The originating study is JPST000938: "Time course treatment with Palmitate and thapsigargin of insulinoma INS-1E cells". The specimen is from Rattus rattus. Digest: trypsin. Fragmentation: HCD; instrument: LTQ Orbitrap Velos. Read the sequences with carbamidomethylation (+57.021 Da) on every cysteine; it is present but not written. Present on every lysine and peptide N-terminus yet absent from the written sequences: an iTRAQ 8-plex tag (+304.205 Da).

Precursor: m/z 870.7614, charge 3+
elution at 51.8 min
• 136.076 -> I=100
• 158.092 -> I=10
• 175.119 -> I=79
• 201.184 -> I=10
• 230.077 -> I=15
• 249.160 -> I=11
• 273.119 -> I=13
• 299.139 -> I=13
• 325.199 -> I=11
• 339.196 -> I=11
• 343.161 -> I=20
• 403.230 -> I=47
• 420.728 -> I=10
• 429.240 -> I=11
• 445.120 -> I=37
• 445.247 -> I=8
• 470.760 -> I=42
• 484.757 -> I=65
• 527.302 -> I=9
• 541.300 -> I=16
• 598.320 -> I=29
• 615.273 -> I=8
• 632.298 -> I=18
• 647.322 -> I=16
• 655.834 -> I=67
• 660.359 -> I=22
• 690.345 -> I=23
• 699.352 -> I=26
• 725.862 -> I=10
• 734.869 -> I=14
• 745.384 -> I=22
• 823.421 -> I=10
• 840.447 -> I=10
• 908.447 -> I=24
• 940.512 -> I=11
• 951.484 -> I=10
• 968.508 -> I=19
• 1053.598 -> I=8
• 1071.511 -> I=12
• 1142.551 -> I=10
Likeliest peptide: SREYQLNDSAAYYLNDLDR (0.99)
PTMs: only the fixed ones
Error: -1.6 ppm
Bond coverage: 14 of 18
Source protein: Guanine nucleotide-binding protein G(i) subunit alpha-1 (Gnai1, P10824)
Neutral mass: 2609.262 Da
Explained peaks: 175.119 -> y1 +R, 403.230 -> y3 +LD, 632.298 -> y5 +ND, 745.384 -> y6 +L, 908.447 -> y7 +Y, 1071.511 -> y8 +Y, 1142.551 -> y9 +A, 339.196 -> b3 2+ +SRE, 840.447 -> b4 +Y, 420.728 -> b4 2+, 968.508 -> b5 +Q, 484.757 -> b5 2+, 541.300 -> b6 2+ +L, 598.320 -> b7 2+ +N, 655.834 -> b8 2+ +D, 699.352 -> b9 2+ +S, 734.869 -> b10 2+ +A, 158.092 -> y1-NH3, 273.119 -> y2-NH3, 615.273 -> y5-NH3, 660.359 -> b3-NH3, 823.421 -> b4-NH3, 951.484 -> b5-NH3, 647.322 -> b8-NH3 2+, 690.345 -> b9-H2O 2+, 725.862 -> b10-H2O 2+, 940.512 -> a5, 230.077 -> ND internal, 343.161 -> LND internal, 136.076 -> imm Y